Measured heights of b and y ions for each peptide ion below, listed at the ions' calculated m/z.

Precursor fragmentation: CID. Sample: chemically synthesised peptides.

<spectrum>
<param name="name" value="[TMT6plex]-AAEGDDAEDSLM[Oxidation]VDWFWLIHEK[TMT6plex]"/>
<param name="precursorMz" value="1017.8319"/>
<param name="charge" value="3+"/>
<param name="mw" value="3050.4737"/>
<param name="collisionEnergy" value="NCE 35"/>
<mz_values>321.692 376.276 378.234 501.287 505.318 527.816 601.350 642.377 673.335 694.390 751.903 755.461 788.362 801.438 859.399 868.545 874.955 931.497 975.013 988.442 1054.625 1103.469 1132.567 1190.501 1201.693 1247.594 1274.089 1276.104 1303.585 1338.610 1340.626 1387.772 1450.620 1502.799 1549.689 1601.868 1664.716 1850.795 1997.864</mz_values>
<intensity_values>4 48 11 15 41 19 15 100 30 37 7 70 48 15 22 48 11 4 44 30 48 48 26 22 22 7 26 7 22 41 7 15 22 15 11 11 30 11 4</intensity_values>
<assignment>"y3^2" "y1" "y4^2" "b3" "y2" "y6^2" "y7^2" "y3" "b5" "y8^2" "y9^2" "y4" "b6" "y10^2" "b7" "y5" "y11^2" "y12^2" "y13^2" "b8" "y6" "b9" "y16^2" "b10" "y7" "y18^2" "b20^2" "y19^2" "b11" "b21^2" "y20^2" "y8" "b12" "y9" "b13" "y10" "b14" "b15" "b16"</assignment>
</spectrum>

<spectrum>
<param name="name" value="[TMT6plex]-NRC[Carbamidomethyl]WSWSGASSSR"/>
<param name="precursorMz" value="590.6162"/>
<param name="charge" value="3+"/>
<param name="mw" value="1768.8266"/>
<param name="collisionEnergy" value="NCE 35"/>
<mz_values>175.119 250.661 262.151 330.676 344.213 349.183 419.196 423.716 436.215 467.232 500.314 507.252 555.752 560.271 564.274 603.787 632.298 635.767 651.306 660.345 667.817 711.333 713.818 754.849 798.365 837.385 924.417 933.456 1110.496 1270.527</mz_values>
<intensity_values>9 6 3 15 6 3 3 9 24 21 12 67 48 73 100 15 33 6 82 3 52 67 3 36 42 30 12 6 3 3</intensity_values>
<assignment>"y1" "b2^2" "y2" "b3^2" "b1" "y3" "y8^2" "b4^2" "y4" "b5^2" "b2" "y5" "y10^2" "b6^2" "y6" "b7^2" "b8^2" "y11^2" "y7" "b3" "b9^2" "b10^2" "y12^2" "b11^2" "b12^2" "y8" "y9" "b5" "y10" "y11"</assignment>
</spectrum>

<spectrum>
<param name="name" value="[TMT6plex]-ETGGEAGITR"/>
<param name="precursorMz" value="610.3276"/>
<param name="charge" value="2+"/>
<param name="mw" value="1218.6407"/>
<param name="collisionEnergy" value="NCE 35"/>
<mz_values>175.119 276.167 323.680 359.213 389.251 446.272 460.260 517.282 574.303 646.352 703.373 760.395 774.383 831.405 861.442 944.489 1045.536</mz_values>
<intensity_values>7 4 6 33 2 7 16 100 16 3 86 31 21 55 57 45 31</intensity_values>
<assignment>"y1" "y2" "y6^2" "b1" "y3" "y4" "b2" "b3" "b4" "y6" "y7" "y8" "b6" "b7" "y9" "b8" "b9"</assignment>
</spectrum>

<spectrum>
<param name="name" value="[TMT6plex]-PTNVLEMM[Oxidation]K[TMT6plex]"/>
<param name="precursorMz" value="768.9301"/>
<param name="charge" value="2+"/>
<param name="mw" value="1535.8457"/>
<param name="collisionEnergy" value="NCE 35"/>
<mz_values>641.382 654.352 883.509 896.478</mz_values>
<intensity_values>50 50 100 50</intensity_values>
<assignment>"b4" "y3" "b6" "y5"</assignment>
</spectrum>

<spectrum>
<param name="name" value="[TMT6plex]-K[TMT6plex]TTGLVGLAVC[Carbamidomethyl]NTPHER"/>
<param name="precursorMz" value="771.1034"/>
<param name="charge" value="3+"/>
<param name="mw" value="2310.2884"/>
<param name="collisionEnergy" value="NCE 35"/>
<mz_values>294.218 304.162 344.742 377.186 395.265 423.776 441.220 457.201 480.318 506.735 529.852 538.273 542.254 558.363 587.428 598.796 614.905 627.306 639.321 650.424 676.841 688.476 699.958 733.383 753.364 779.973 789.523 812.417 836.995 846.545 862.941 887.518 913.394 936.045 959.629 1004.574 1012.463 1058.697 1069.096 1083.500 1115.719 1196.584 1228.803 1253.606 1299.840 1352.674 1398.908 1522.779</mz_values>
<intensity_values>1 3 3 2 4 12 4 7 34 5 65 47 7 58 4 7 57 8 15 100 2 10 67 11 56 4 3 3 27 5 4 16 46 3 10 8 38 13 18 34 5 4 7 20 8 4 2 1</intensity_values>
<assignment>"b1^2" "y2" "b2^2" "y6^2" "b3^2" "b4^2" "y3" "y7^2" "b5^2" "y8^2" "b6^2" "y4" "y9^2" "b7^2" "b1" "y10^2" "b8^2" "y11^2" "y5" "b9^2" "y12^2" "b2" "b10^2" "y13^2" "y6" "b11^2" "b3" "y15^2" "b12^2" "b4" "y16^2" "b13^2" "y7" "b14^2" "b5" "b15^2" "y8" "b6" "b16^2" "y9" "b7" "y10" "b8" "y11" "b9" "y12" "b10" "y14"</assignment>
</spectrum>

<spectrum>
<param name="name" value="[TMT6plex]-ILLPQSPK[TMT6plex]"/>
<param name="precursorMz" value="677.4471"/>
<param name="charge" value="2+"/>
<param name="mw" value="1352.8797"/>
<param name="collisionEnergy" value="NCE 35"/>
<mz_values>343.254 344.713 376.276 393.240 456.338 473.328 506.324 560.361 569.422 666.475 688.419 785.472 794.534 881.566 898.556 978.619 1011.640</mz_values>
<intensity_values>18 3 8 3 34 22 1 8 86 2 2 100 4 8 14 1 16</intensity_values>
<assignment>"b1" "y4^2" "y1" "y5^2" "b2" "y2" "y7^2" "y3" "b3" "b4" "y4" "y5" "b5" "b6" "y6" "b7" "y7"</assignment>
</spectrum>

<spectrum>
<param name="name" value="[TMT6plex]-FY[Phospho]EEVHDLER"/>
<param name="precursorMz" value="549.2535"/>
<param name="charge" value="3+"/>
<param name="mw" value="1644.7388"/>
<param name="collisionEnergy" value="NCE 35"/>
<mz_values>175.119 209.126 304.162 335.169 377.239 384.704 417.246 449.225 513.746 532.273 557.744 615.258 620.268 635.261 669.331 671.800 736.321 749.311 768.400 878.353 897.442 977.422</mz_values>
<intensity_values>15 1 5 100 15 52 41 4 9 96 9 51 12 5 62 13 47 23 8 73 3 50</intensity_values>
<assignment>"y1" "y3^2" "y2" "y5^2" "b1" "y6^2" "y3" "y7^2" "y8^2" "y4" "b6^2" "b7^2" "b2" "y9^2" "y5" "b8^2" "b9^2" "b3" "y6" "b4" "y7" "b5"</assignment>
</spectrum>

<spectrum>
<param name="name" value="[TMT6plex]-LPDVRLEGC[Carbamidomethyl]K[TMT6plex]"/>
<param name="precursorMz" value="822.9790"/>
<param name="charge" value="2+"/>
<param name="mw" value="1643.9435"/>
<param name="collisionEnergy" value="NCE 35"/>
<mz_values>343.254 376.276 405.755 496.281 536.306 545.816 555.334 593.328 603.329 635.345 651.856 654.402 722.370 810.503 835.455 923.588 991.556 1052.630 1090.624 1269.682 1302.704</mz_values>
<intensity_values>20 5 1 2 2 100 45 22 1 2 18 2 5 2 6 3 3 13 54 3 21</intensity_values>
<assignment>"b1" "y1" "b5^2" "y6^2" "y2" "y7^2" "b3" "y3" "y8^2" "b9^2" "y9^2" "b4" "y4" "b5" "y5" "b6" "y6" "b7" "y7" "b9" "y9"</assignment>
</spectrum>

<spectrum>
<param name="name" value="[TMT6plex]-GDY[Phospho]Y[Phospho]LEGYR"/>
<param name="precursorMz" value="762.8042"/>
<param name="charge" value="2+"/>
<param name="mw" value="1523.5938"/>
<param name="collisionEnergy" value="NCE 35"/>
<mz_values>287.192 338.182 395.204 402.219 524.246 562.198 619.712 637.330 645.248 880.360 888.278 1001.362 1123.390 1130.405 1187.426 1238.417 1350.489</mz_values>
<intensity_values>6 10 78 37 16 1 3 7 4 3 17 29 38 100 27 6 24</intensity_values>
<assignment>"b1" "y2" "y3" "b2" "y4" "y7^2" "y8^2" "y5" "b3" "y6" "b4" "b5" "y7" "b6" "b7" "y8" "b8"</assignment>
</spectrum>

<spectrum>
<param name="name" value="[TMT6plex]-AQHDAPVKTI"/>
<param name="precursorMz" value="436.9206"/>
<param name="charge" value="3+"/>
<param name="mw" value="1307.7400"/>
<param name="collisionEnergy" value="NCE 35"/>
<mz_values>132.102 230.660 233.150 279.186 283.666 301.207 314.705 341.180 361.245 372.219 376.698 425.224 429.266 474.759 504.777 538.806 557.366 566.325 589.330 628.403 743.430 752.389</mz_values>
<intensity_values>4 2 15 4 11 2 11 100 11 24 88 40 64 25 1 100 31 7 35 15 9 9</intensity_values>
<assignment>"y1" "y4^2" "y2" "y5^2" "b3^2" "b1" "y6^2" "b4^2" "y3" "y7^2" "b5^2" "b6^2" "b2" "b7^2" "y9^2" "b8^2" "y5" "b3" "b9^2" "y6" "y7" "b5"</assignment>
</spectrum>

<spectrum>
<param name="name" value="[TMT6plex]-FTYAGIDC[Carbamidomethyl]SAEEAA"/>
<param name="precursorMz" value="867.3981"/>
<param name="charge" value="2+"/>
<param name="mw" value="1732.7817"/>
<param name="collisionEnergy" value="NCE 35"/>
<mz_values>290.135 377.239 478.286 577.246 641.350 712.387 737.277 769.408 852.304 882.492 965.388 997.519 1022.410 1093.447 1157.550 1244.582 1256.510 1315.619 1357.558 1444.662</mz_values>
<intensity_values>2 7 10 10 29 25 7 8 36 100 3 17 8 8 15 12 5 29 7 8</intensity_values>
<assignment>"y3" "b1" "b2" "y6" "b3" "b4" "y7" "b5" "y8" "b6" "y9" "b7" "y10" "y11" "b8" "b9" "y12" "b10" "y13" "b11"</assignment>
</spectrum>

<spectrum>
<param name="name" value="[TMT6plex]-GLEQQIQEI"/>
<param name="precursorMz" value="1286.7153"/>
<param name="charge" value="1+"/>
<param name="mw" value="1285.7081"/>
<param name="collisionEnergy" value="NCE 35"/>
<mz_values>400.276 529.318 657.377 785.435 898.520 1026.578 1155.621</mz_values>
<intensity_values>2 14 19 72 60 52 100</intensity_values>
<assignment>"b2" "b3" "b4" "b5" "b6" "b7" "b8"</assignment>
</spectrum>